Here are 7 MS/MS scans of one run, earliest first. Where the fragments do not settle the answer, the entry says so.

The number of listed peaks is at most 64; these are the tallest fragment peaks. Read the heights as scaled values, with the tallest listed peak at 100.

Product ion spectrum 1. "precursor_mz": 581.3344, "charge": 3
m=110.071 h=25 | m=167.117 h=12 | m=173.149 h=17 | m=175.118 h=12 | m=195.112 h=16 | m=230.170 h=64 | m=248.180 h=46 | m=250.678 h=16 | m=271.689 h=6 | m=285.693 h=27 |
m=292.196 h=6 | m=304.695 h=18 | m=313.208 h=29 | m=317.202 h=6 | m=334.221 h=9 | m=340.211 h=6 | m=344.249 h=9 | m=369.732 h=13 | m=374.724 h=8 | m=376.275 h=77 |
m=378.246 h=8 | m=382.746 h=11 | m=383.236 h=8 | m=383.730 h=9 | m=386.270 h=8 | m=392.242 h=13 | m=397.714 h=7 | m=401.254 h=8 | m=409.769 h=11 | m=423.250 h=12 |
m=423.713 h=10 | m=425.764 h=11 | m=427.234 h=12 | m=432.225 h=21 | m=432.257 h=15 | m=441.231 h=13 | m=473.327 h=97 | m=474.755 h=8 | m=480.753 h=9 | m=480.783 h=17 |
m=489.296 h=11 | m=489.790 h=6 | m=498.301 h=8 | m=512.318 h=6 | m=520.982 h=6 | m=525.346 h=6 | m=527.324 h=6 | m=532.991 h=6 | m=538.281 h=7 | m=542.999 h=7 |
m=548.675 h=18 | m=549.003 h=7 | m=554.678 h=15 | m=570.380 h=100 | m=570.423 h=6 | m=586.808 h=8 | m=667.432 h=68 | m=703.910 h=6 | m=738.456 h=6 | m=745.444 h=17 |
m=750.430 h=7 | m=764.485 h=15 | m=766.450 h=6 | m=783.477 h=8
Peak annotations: 570.380 is y3, 473.327 is y2, 376.275 is y1, 667.432 is y4, 230.170 is tag ion, 313.208 is b3-H3PO4++, 285.693 is y3++, 432.225 is b5-H2O++, 548.675 is precursor-H3PO4+++, 195.112 is internal PP, 764.485 is y5, 392.242 is b5-H3PO4++, 441.231 is b5++, 167.117 is internal PP-CO, 489.296 is b7-H3PO4++, 382.746 is y5++, 480.753 is b6-H2O++, 334.221 is y4++, 783.477 is b5-H3PO4, 386.270 is b1, 586.808 is b8++, 538.281 is b7++, 397.714 is b4++, 525.346 is b2-NH3, 271.689 is b2++
Proposed sequence: [TMT6plex]-RRT[Phospho]ASPPPPPK[TMT6plex]
Certainty: 90%
Not ruled out: [TMT6plex]-RRTAS[Phospho]PPPPPK[TMT6plex], probability 10%
Same sequence; the site is what is uncertain.

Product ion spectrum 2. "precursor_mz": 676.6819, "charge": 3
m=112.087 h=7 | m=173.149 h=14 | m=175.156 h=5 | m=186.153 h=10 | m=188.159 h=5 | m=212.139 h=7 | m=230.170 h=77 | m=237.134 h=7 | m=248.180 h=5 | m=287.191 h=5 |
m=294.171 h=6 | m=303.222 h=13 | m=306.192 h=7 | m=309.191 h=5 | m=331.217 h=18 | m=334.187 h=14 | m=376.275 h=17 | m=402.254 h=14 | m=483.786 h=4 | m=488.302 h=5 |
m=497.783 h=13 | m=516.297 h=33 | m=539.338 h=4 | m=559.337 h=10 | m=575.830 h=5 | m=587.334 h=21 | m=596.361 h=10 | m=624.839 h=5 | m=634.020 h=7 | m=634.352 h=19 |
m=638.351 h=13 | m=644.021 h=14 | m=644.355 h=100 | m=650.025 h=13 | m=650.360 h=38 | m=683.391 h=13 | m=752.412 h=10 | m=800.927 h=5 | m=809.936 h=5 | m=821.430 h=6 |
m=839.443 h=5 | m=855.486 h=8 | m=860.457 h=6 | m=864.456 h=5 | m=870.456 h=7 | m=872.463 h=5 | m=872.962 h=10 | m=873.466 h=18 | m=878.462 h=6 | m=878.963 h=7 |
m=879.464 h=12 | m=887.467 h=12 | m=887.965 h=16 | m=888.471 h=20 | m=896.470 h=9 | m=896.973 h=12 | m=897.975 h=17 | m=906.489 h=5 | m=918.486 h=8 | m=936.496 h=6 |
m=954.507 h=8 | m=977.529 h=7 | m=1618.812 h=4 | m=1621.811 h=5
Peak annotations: 644.355 is b5, 230.170 is tag ion, 516.297 is b3, 587.334 is b4, 331.217 is b1, 376.275 is y1, 402.254 is b2, 644.021 is precursor-H3PO4+++, 303.222 is a1, 683.391 is y4, 497.783 is b8++, 752.412 is y5-H3PO4, 596.361 is y3, 559.337 is a4, 112.087 is imm(R-NH3), 977.529 is b8-NH3, 821.430 is b7-NH3, 936.496 is y7-H3PO4, 839.443 is y6-H3PO4, 488.302 is a3, 539.338 is y2
Proposed sequence: [TMT6plex]-TANAGPPRPSS[Phospho]SGYK[TMT6plex]
Certainty: 80%
Not ruled out: [TMT6plex]-TANAGPPRPS[Phospho]SSGYK[TMT6plex], probability 15%
Same sequence; the site is what is uncertain.

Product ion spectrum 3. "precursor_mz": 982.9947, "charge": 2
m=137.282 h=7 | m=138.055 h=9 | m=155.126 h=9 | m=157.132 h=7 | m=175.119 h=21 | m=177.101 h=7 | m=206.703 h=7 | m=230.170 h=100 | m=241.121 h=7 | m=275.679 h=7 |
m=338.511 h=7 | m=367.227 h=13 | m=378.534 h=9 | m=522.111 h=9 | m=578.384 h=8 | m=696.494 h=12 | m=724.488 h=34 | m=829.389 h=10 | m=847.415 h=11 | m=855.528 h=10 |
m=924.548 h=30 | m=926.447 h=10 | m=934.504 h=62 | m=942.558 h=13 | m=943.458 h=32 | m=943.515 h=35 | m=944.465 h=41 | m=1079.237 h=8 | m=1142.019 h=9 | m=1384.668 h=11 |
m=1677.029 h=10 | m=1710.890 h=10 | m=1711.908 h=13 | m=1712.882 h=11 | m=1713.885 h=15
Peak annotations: 230.170 is tag ion, 724.488 is b2, 943.458 is y9, 924.548 is b4-H3PO4, 175.119 is y1, 367.227 is b1, 696.494 is a2, 855.528 is b3, 926.447 is y9-NH3, 829.389 is y8-NH3
Proposed sequence: [TMT6plex]-HK[TMT6plex]MS[Phospho]PPPSGFGER
Certainty: 85%
Not ruled out: another sequence or form, probability 15%

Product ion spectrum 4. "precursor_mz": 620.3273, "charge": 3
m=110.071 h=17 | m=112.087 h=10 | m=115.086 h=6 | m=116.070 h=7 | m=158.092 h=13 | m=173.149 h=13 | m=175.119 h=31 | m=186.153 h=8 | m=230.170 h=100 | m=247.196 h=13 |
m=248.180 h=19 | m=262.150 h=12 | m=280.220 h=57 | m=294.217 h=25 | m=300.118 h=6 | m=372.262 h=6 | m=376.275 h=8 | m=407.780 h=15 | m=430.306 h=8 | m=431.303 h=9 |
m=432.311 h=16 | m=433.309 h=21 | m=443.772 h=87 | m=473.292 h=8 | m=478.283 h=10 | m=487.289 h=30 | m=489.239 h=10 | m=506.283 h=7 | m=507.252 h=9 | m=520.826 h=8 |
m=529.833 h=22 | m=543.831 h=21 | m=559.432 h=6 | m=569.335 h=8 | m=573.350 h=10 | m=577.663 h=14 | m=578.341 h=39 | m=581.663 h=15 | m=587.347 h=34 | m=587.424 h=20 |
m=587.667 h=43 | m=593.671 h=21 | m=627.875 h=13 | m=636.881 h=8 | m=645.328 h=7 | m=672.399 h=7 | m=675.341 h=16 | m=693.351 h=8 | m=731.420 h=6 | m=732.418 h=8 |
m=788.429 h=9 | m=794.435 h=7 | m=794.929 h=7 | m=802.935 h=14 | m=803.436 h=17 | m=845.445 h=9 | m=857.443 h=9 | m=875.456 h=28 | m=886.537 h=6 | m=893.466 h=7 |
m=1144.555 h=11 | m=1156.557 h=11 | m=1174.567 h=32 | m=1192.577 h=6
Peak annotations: 230.170 is tag ion, 443.772 is b4++, 587.667 is precursor-H3PO4+++, 578.341 is b7-H2O++, 587.347 is b7++, 1174.567 is y12-H3PO4, 175.119 is y1, 487.289 is b5++, 875.456 is y9-H3PO4, 294.217 is b1++, 543.831 is b6++, 587.424 is b1, 675.341 is y7-H3PO4, 158.092 is y1-NH3, 627.875 is b8-H2O++, 262.150 is y2, 112.087 is imm(R-NH3), 478.283 is b5-H2O++, 489.239 is y5-H3PO4, 788.429 is y8-H3PO4, 636.881 is b8++, 672.399 is b9++, 300.118 is internal PSD, 559.432 is a1, 886.537 is b4
Proposed sequence: [TMT6plex]-K[TMT6plex]PSDSLSVASS[Phospho]SR
Certainty: 40%
Not ruled out: [TMT6plex]-K[TMT6plex]PSDSLS[Phospho]VASSSR, probability 30%; [TMT6plex]-K[TMT6plex]PSDSLSVAS[Phospho]SSR, probability 25%
Same sequence; the site is what is uncertain.

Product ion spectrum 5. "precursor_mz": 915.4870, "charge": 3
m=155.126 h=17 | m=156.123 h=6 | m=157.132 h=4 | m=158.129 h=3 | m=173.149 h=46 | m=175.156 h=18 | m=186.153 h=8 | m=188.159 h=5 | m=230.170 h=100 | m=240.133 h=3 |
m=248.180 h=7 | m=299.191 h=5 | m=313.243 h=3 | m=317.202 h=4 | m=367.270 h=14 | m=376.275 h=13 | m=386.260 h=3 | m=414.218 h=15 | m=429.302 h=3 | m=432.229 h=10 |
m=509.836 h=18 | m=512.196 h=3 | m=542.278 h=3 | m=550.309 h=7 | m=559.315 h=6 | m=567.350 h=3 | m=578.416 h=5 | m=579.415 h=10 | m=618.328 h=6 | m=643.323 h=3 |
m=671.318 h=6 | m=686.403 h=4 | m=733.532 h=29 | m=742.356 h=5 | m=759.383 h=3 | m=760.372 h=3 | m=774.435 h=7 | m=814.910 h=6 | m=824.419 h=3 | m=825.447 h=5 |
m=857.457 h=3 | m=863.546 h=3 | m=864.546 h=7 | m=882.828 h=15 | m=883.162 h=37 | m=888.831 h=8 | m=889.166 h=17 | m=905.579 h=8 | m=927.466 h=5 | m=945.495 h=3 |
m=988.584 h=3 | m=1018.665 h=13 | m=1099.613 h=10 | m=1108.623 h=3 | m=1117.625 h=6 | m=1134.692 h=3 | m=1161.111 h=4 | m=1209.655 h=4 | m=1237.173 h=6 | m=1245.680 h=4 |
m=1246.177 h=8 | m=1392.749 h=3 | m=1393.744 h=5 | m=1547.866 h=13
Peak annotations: 230.170 is tag ion, 883.162 is precursor-H3PO4+++ isotope, 733.532 is y2, 509.836 is y5++, 414.218 is b2-H3PO4, 882.828 is precursor-H3PO4+++, 367.270 is y2++, 1018.665 is y5, 376.275 is y1, 1547.866 is y10, 1099.613 is b6-H3PO4, 905.579 is y4, 774.435 is y10++, 550.309 is b6-H3PO4++, 671.318 is b4-H3PO4, 814.910 is b11-H3PO4++, 742.356 is b5-H3PO4, 686.403 is internal QEAK[TMT6plex], 542.278 is b3-H3PO4, 512.196 is b2, 988.584 is y12++, 567.350 is y6++, 1108.623 is y14-NH3++
Proposed sequence: [TMT6plex]-S[Phospho]DQEAK[TMT6plex]PSTEDLGDK[TMT6plex]K[TMT6plex]
Certainty: 99%

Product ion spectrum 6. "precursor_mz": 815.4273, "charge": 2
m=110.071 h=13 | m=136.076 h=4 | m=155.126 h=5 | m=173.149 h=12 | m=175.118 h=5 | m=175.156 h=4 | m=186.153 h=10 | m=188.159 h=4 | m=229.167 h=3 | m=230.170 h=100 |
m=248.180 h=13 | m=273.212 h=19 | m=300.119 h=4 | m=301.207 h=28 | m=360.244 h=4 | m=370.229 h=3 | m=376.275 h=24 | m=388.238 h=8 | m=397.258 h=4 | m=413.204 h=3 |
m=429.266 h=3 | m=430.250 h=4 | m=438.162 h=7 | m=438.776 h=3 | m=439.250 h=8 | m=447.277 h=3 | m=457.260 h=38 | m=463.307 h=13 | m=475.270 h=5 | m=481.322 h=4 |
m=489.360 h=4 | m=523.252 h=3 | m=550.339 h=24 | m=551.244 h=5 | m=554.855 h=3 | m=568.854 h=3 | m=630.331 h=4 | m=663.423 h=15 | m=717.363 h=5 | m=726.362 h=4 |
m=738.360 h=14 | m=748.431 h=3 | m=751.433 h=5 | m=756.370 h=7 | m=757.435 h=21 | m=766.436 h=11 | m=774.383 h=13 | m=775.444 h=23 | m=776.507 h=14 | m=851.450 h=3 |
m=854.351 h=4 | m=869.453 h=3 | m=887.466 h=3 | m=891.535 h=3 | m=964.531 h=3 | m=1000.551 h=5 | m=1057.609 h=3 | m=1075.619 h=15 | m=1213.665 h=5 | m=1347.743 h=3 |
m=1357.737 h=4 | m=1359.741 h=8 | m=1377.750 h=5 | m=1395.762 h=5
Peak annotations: 230.170 is tag ion, 457.260 is b3-H3PO4, 301.207 is b1, 550.339 is y3, 376.275 is y1, 273.212 is a1, 663.423 is y4, 1075.619 is y8, 776.507 is y5, 463.307 is y2, 766.436 is precursor-H3PO4++, 388.238 is b2, 756.370 is b6-H3PO4, 360.244 is a2, 300.119 is internal PSD, 854.351 is b6, 891.535 is y6, 370.229 is b2-H2O, 413.204 is internal PSDI, 869.453 is b7-H3PO4, 1057.609 is y8-H2O
Proposed sequence: [TMT6plex]-ASS[Phospho]PSDIISSK[TMT6plex]
Certainty: 85%
Not ruled out: [TMT6plex]-ASSPS[Phospho]DIISSK[TMT6plex], probability 10%
Same sequence; the site is what is uncertain.

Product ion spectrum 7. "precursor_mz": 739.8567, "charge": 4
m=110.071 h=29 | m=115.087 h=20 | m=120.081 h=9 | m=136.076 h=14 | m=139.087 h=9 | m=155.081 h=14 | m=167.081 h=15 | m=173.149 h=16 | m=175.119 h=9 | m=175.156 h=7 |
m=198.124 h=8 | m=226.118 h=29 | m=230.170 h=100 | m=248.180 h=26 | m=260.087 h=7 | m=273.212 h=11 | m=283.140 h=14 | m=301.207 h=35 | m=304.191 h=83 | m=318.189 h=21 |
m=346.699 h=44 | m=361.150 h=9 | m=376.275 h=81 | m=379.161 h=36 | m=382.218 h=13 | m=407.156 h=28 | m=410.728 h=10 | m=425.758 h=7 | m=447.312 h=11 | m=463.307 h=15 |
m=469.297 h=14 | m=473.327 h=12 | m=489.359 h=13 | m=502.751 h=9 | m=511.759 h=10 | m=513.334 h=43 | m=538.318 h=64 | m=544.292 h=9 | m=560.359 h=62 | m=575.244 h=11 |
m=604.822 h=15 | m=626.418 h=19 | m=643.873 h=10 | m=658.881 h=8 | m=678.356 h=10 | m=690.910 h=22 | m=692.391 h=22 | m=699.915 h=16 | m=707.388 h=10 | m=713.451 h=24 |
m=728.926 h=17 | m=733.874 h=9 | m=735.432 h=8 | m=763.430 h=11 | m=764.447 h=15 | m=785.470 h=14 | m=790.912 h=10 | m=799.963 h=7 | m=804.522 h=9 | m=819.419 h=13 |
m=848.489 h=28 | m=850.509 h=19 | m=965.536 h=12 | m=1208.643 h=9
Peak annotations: 230.170 is tag ion, 376.275 is y1, 538.318 is b4-H3PO4, 513.334 is y2, 301.207 is b1, 226.118 is internal PGA, 110.071 is imm(H), 713.451 is y4, 692.391 is b6-H3PO4, 850.509 is y5, 626.418 is y3, 604.822 is y8++, 469.297 is b3, 283.140 is internal QGP, 819.419 is y12++, 965.536 is y6, 273.212 is a1, 763.430 is b7-H3PO4, 790.912 is y11++, 678.356 is y9++, 120.081 is imm(F), 733.874 is y10-NH3++, 1208.643 is y8, 260.087 is internal GSD, 425.758 is y5++
Proposed sequence: [TMT6plex]-APAS[Phospho]PGAGSDAQGPQFGWDHSLHK[TMT6plex]
Certainty: 99%

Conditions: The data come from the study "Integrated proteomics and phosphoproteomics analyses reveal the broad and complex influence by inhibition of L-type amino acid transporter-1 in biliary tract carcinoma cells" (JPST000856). The sample derives from Homo sapiens. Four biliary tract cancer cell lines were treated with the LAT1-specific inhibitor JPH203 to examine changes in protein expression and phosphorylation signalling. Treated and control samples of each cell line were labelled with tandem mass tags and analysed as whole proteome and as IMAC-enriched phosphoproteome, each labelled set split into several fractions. Experimental condition: strain: HuCCT1; material: biliary tract cancer cells; extract: IMAC phosphopeptide enrichment. Peptides were produced with trypsin as the protease. The instrument used was Q Exactive.